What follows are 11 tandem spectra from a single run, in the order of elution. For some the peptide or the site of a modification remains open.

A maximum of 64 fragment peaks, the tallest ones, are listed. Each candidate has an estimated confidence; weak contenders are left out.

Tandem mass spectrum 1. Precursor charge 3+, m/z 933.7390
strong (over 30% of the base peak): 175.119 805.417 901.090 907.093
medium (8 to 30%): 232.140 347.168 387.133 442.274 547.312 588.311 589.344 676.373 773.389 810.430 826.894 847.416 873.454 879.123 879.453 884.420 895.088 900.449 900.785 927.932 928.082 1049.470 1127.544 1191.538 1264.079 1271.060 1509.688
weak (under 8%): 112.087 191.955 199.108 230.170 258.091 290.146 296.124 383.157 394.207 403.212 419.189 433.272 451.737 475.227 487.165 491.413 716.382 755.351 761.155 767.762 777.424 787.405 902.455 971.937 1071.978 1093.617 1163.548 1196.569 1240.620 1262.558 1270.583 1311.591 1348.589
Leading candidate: (+304.21)-QGS(+79.97)AESYTSRPSDSDVSLEEDR, probability 0.85
Peaks accounted for: 112.09 = imm(R-NH3) | 175.12 = y1 | 290.15 = y2 | 419.19 = y3 | 433.27 = b1 | 826.89 = b13-H3PO4++ | 847.42 = y7 | 901.09 = parent-H3PO4+++ | 927.93 = b15-H3PO4++ | 971.94 = y17++ | 1049.47 = y9 | 1071.98 = y19++ | 1264.08 = b21-H3PO4++ | 1348.59 = y12
Probable second peptide in the scan: (+304.21)-HFSEPC(+57.02)EPT(+79.97)DSPEQGQLQDGR, charge 3, m/z 933.41; its peaks: 232.14 = y2 | 347.17 = y3 | 475.23 = y4 | 588.31 = y5 | 589.34 = b2 | 676.37 = b3 | 773.39 = y7 | 805.42 = b4 | 1127.54 = y10 | 1191.54 = b7

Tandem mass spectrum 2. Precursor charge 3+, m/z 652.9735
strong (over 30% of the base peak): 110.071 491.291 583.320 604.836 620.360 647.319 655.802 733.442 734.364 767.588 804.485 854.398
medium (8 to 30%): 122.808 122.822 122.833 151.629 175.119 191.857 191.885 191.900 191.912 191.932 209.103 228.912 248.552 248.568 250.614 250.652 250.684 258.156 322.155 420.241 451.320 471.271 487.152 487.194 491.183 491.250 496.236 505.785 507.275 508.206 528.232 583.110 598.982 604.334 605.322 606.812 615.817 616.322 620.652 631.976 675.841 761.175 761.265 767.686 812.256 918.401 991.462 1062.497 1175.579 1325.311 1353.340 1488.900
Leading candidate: (+304.21)-DSLLAHS(+79.97)SDPVEM(+15.99)R, probability 0.90; alternatively (+304.21)-DSLLAHSS(+79.97)DPVEM(+15.99)R, probability 0.10
These differ only in where the modification sits.
Peaks accounted for for the first candidate: 110.07 = imm(H) | 175.12 = y1 | 258.16 = y2-CH4SO | 322.16 = y2 | 420.24 = b1 | 471.27 = b6++ | 505.79 = b7-H3PO4++ | 507.28 = b2 | 528.23 = y9-H3PO4++ | 583.32 = y5-CH4SO | 606.81 = b9-H3PO4++ | 620.36 = b3 | 647.32 = y5 | 655.80 = b9++ | 733.44 = b4 | 804.49 = b5 | 918.40 = y8-H3PO4

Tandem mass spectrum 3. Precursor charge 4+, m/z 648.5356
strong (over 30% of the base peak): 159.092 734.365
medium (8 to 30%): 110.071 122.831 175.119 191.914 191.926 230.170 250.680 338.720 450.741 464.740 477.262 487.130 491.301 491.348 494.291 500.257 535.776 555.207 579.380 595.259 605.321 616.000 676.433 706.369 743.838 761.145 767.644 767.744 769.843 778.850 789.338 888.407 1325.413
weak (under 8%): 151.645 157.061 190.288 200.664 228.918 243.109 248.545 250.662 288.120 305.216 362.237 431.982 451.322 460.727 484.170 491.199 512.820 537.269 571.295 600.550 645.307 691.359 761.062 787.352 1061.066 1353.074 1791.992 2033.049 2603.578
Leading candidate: (+304.21)-GDQEWSS(+79.97)ETDALVGHHQSHS, probability 0.60; alternatively (+304.21)-GDQEWSSET(+79.97)DALVGHHQSHS, probability 0.25; alternatively (+304.21)-GDQEWS(+79.97)SETDALVGHHQSHS, probability 0.10
These differ only in where the modification sits.
Peaks accounted for for the first candidate: 110.07 = imm(H) | 159.09 = imm(W) | 243.11 = y2 | 288.12 = internal TDA | 305.22 = whole tag | 362.24 = b1 | 477.26 = b2 | 595.26 = y5 | 605.32 = b3 | 706.37 = a4 | 734.37 = b4 | 743.84 = y14-H3PO4++ | 787.35 = y15-H3PO4++ | 789.34 = y7 | 888.41 = y8

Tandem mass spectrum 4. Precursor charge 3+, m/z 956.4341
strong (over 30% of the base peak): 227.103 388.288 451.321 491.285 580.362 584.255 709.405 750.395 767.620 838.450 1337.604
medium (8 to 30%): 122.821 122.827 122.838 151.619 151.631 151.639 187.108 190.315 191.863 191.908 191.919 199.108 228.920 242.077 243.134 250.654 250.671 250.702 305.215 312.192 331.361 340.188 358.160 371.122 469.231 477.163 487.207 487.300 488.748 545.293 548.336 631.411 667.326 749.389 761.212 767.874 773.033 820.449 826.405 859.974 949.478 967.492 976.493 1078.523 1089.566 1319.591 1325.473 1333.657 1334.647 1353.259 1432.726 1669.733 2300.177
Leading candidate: (+304.21)-EDIS(+79.97)RDTEGM(+15.99)DEIDLAEMELR, probability 0.45; alternatively (+304.21)-EDISRDT(+79.97)EGM(+15.99)DEIDLAEMELR, probability 0.15
These differ only in where the modification sits.
Peaks accounted for for the first candidate: 488.75 = y8++ | 545.29 = y9++ | 667.33 = y11++ | 976.49 = y8 | 1089.57 = y9 | 1333.66 = y11

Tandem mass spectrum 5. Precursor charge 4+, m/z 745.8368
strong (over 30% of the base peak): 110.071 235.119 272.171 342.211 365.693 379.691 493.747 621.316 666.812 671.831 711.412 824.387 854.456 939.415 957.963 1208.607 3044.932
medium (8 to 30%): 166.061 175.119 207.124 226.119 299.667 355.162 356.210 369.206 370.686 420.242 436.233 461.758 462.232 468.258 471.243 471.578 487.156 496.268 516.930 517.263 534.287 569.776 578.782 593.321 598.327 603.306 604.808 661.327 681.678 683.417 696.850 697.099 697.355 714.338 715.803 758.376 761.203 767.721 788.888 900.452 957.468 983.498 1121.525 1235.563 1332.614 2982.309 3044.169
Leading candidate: (+304.21)-DGGSHIDS(+79.97)TVSPHPQEPMLTAS(+79.97)PR, probability 0.40; alternatively (+304.21)-DGGSHIDST(+79.97)VSPHPQEPMLTAS(+79.97)PR, probability 0.25; alternatively (+304.21)-DGGSHIDSTVS(+79.97)PHPQEPMLTAS(+79.97)PR, probability 0.15; alternatively (+304.21)-DGGSHIDS(+79.97)TVSPHPQEPMLT(+79.97)ASPR, probability 0.05
These differ only in where the modification sits.
Peaks accounted for for the first candidate: 110.07 = imm(H) | 175.12 = y1 | 207.12 = internal PH-CO | 226.12 = internal PQ | 235.12 = internal PH | 272.17 = y2 | 355.16 = internal PQE | 370.69 = b5-H2O++ | 379.69 = b5++ | 420.24 = b1 | 436.23 = b6++ | 493.75 = b7++ | 534.29 = b3 | 578.78 = b9-H3PO4++ | 593.32 = a4 | 603.31 = b4-H2O | 604.81 = y11-H3PO4++ | 621.32 = b4 | 671.83 = b11-H3PO4++ | 758.38 = b5 | 788.89 = b13-H3PO4++ | 824.39 = b20+++ | 854.46 = y8-H3PO4 | 983.50 = y9-H3PO4 | 1208.61 = y11-H3PO4

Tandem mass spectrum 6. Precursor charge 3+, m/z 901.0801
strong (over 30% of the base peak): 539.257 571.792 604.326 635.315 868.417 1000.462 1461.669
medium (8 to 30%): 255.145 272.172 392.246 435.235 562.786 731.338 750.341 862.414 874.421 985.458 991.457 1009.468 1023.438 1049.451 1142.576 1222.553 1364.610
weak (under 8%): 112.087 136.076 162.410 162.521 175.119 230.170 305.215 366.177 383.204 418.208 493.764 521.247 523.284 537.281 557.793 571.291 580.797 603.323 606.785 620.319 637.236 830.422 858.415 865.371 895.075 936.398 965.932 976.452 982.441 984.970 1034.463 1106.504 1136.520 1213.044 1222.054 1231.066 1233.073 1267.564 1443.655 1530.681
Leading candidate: (+304.21)-SPDPERSS(+79.97)PPMLSADDAEYPR, probability 0.98
Peaks accounted for: 112.09 = imm(R-NH3) | 136.08 = imm(Y) | 175.12 = y1 | 255.15 = y2-NH3 | 272.17 = y2 | 305.22 = whole tag | 383.20 = internal PER | 392.25 = b1 | 418.21 = y3-NH3 | 435.24 = y3 | 493.76 = b6++ | 537.28 = b7++ | 571.79 = b8-H3PO4++ | 604.33 = b3 | 620.32 = b9-H3PO4++ | 635.32 = y5 | 637.24 = internal PERSS(+79.97) | 731.34 = y13++ | 750.34 = y6 | 830.42 = b5 | 865.37 = y7 | 868.42 = parent-H3PO4+++ | 895.08 = parent-H2O+++ | 936.40 = y8 | 976.45 = b15++ | 984.97 = b16-H3PO4++ | 1000.46 = y18-H3PO4++ | 1023.44 = y9 | 1049.45 = y18++ | 1106.50 = y20-H3PO4++ | 1136.52 = y10 | 1142.58 = b8-H3PO4 | 1222.55 = b8-H2O | 1267.56 = y11 | 1364.61 = y12 | 1443.66 = y13-H2O | 1461.67 = y13 | 1530.68 = y14-H3PO4

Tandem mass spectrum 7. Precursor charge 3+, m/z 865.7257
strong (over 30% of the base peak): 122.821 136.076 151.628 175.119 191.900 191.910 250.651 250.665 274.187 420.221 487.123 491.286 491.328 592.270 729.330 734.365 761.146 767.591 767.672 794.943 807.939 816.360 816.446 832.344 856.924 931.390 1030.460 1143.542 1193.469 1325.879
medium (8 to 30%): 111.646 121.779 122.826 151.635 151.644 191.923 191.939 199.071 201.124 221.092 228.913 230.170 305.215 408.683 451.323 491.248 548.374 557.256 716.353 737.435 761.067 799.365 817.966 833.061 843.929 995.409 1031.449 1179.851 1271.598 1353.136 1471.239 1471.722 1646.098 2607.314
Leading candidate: (+304.21)-TS(+79.97)SDGYESLQLVDSHGDSSAR, probability 0.40; alternatively (+304.21)-TSS(+79.97)DGYESLQLVDSHGDSSAR, probability 0.35; alternatively (+304.21)-T(+79.97)SSDGYESLQLVDSHGDSSAR, probability 0.20
These differ only in where the modification sits.
Peaks accounted for for the first candidate: 136.08 = imm(Y) | 175.12 = y1 | 305.22 = whole tag | 408.68 = y8++ | 420.22 = y4 | 592.27 = y6 | 729.33 = y7 | 734.37 = b5-H3PO4 | 816.36 = y8 | 832.34 = b5 | 833.06 = parent-H3PO4+++ | 931.39 = y9 | 995.41 = b6 | 1030.46 = y10 | 1143.54 = y11 | 1193.47 = b8-H2O | 1271.60 = y12 | 1471.72 = y14

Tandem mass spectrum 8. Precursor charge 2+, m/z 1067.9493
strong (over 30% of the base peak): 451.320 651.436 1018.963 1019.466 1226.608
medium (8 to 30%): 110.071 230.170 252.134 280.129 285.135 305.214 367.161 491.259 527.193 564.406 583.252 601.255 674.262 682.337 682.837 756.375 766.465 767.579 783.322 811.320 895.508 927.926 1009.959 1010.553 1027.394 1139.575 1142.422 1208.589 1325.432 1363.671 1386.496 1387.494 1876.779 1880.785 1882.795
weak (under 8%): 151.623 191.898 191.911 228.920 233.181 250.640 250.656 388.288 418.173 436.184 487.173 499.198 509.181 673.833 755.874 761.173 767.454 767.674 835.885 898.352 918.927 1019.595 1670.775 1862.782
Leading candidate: (+42.01)-AS(+79.97)PSC(+57.02)FHSEDEDSLK(+304.21), probability 0.85; alternatively (+42.01)-ASPS(+79.97)C(+57.02)FHSEDEDSLK(+304.21), probability 0.15
These differ only in where the modification sits.
Peaks accounted for for the first candidate: 110.07 = imm(H) | 280.13 = b3-H3PO4 | 285.14 = internal FH | 305.21 = whole tag | 367.16 = b4-H3PO4 | 451.32 = y1 | 527.19 = b5-H3PO4 | 564.41 = y2 | 651.44 = y3 | 673.83 = y9-NH3++ | 674.26 = b6-H3PO4 | 682.34 = y9++ | 682.84 = y9++ M+1 | 755.87 = y10++ | 756.38 = y10++ M+1 | 766.47 = y4 | 811.32 = b7-H3PO4 | 835.89 = y11++ | 895.51 = y5 | 898.35 = b8-H3PO4 | 918.93 = y13-H2O++ | 927.93 = y13++ | 1018.96 = parent-H3PO4++ | 1019.47 = parent-H3PO4++ M+1 | 1027.39 = b9-H3PO4 | 1139.58 = y7 | 1142.42 = b10-H3PO4 | 1208.59 = y8-H2O | 1226.61 = y8 | 1363.67 = y9 | 1386.50 = b12-H3PO4 | 1387.49 = b12-H3PO4 M+1 | 1670.78 = y11

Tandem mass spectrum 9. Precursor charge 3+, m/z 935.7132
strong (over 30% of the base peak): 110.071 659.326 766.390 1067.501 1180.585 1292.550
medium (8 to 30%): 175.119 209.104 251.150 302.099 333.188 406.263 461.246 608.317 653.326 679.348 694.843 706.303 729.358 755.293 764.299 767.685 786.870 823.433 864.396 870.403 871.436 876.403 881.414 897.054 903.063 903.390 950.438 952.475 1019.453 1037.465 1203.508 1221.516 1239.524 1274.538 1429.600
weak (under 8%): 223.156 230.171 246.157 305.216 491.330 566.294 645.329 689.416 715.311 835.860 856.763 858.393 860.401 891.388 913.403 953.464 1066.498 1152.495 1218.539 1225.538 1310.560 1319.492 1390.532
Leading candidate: (+304.21)-TC(+57.02)SLGEDIHAS(+79.97)DSS(+79.97)DSAFQSAR, probability 0.90; alternatively (+304.21)-TC(+57.02)SLGEDIHAS(+79.97)DS(+79.97)SDSAFQSAR, probability 0.10
These differ only in where the modification sits.
Peaks accounted for for the first candidate: 110.07 = imm(H) | 175.12 = y1 | 209.10 = internal HA | 223.16 = internal IH-CO | 246.16 = y2 | 251.15 = internal IH | 302.10 = internal GED | 305.22 = whole tag | 333.19 = y3 | 406.26 = b1 | 461.25 = y4 | 566.29 = b2 | 608.32 = y5 | 653.33 = b3 | 659.33 = b9++ | 679.35 = y6 | 694.84 = b10++ | 729.36 = b11-H3PO4++ | 764.30 = y14-H3PO4++ | 766.39 = y7 | 786.87 = b12-H3PO4++ | 823.43 = b5 | 835.86 = b12++ | 881.41 = y8 | 903.06 = parent-H3PO4+++ | 903.39 = parent-H3PO4+++ M+1 | 950.44 = y9-H3PO4 | 952.48 = b6 | 1037.47 = y10-H3PO4 | 1067.50 = b7 | 1152.50 = y11-H3PO4 | 1180.59 = b8 | 1319.49 = y12-H3PO4 | 1390.53 = y13-H3PO4

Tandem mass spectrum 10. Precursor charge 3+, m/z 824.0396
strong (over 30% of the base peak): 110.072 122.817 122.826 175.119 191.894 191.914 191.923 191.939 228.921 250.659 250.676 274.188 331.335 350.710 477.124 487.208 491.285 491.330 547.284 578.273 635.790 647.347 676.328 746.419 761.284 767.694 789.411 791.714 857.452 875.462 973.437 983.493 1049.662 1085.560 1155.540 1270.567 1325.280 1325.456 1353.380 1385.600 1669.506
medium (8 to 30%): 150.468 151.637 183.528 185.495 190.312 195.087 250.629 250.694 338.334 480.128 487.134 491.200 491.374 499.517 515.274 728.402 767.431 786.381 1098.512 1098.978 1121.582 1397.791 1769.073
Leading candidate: (+304.21)-WS(+79.97)SVELDNGDGHLESGEVR, probability 0.45; alternatively (+304.21)-WSS(+79.97)VELDNGDGHLESGEVR, probability 0.40
These differ only in where the modification sits.
Peaks accounted for for the first candidate: 110.07 = imm(H) | 175.12 = y1 | 274.19 = y2 | 547.28 = y5 | 578.27 = y11++ | 647.35 = b3-H3PO4 | 676.33 = y6 | 746.42 = b4-H3PO4 | 789.41 = y7 | 875.46 = b5-H3PO4 | 973.44 = b5 | 983.49 = y9 | 1098.51 = y10 | 1098.98 = b17++ | 1155.54 = y11

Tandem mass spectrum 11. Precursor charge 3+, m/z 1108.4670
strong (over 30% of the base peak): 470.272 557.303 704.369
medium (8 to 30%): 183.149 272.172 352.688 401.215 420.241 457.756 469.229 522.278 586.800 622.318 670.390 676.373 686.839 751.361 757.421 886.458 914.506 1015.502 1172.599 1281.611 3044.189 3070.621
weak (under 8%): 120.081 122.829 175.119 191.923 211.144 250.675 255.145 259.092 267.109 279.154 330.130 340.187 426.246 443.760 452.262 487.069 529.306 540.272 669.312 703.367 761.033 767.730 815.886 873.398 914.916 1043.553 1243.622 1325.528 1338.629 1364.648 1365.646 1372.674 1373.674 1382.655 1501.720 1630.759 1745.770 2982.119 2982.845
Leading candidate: (+304.21)-DHFPIEEAEEEDT(+79.97)SS(+79.97)QEESISPTPR, probability 0.50; alternatively (+304.21)-DHFPIEEAEEEDT(+79.97)S(+79.97)SQEESISPTPR, probability 0.35; alternatively (+304.21)-DHFPIEEAEEEDTS(+79.97)S(+79.97)QEESISPTPR, probability 0.10
These differ only in where the modification sits.
Peaks accounted for for the first candidate: 120.08 = imm(F) | 175.12 = y1 | 183.15 = internal PI-CO | 211.14 = internal PI | 255.15 = y2-NH3 | 259.09 = internal EE | 272.17 = y2 | 279.15 = b2++ | 330.13 = internal EEA | 340.19 = internal PIE | 352.69 = b3++ | 401.22 = b4++ | 420.24 = b1 | 452.26 = y4-H2O | 457.76 = b5++ | 469.23 = internal PIEE | 470.27 = y4 | 522.28 = b6++ | 529.31 = a2 | 557.30 = b2 | 586.80 = b7++ | 622.32 = b8++ | 669.31 = internal PIEEAE | 670.39 = y6 | 676.37 = a3 | 686.84 = b9++ | 704.37 = b3 | 751.36 = b10++ | 757.42 = y7 | 815.89 = b11++ | 873.40 = b12++ | 886.46 = y8 | 914.51 = b5 | 914.92 = b13-H3PO4++ | 1015.50 = y9 | 1043.55 = b6 | 1172.60 = b7 | 1243.62 = b8 | 1372.67 = b9 | 1373.67 = b9 M+1 | 1501.72 = b10 | 1630.76 = b11 | 1745.77 = b12

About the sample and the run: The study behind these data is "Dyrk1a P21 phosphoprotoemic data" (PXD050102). Sample origin: Mus musculus. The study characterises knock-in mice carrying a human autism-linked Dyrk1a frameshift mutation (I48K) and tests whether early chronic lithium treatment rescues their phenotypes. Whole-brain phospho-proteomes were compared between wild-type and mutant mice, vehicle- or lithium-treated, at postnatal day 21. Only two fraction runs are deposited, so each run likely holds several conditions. Whole brains snap-frozen, trypsin-digested, fractionated by solid-phase extraction; phosphopeptides enriched by site-specific antibody immunoaffinity (protein A beads); LC-MS/MS on Orbitrap Fusion. Experimental condition: material: whole brain; time: postnatal day 21; extract: phosphopeptide immunoaffinity enrichment. The protein sample was treated with trypsin for digestion. Instrument used: Orbitrap Fusion. Fragmentation used: HCD.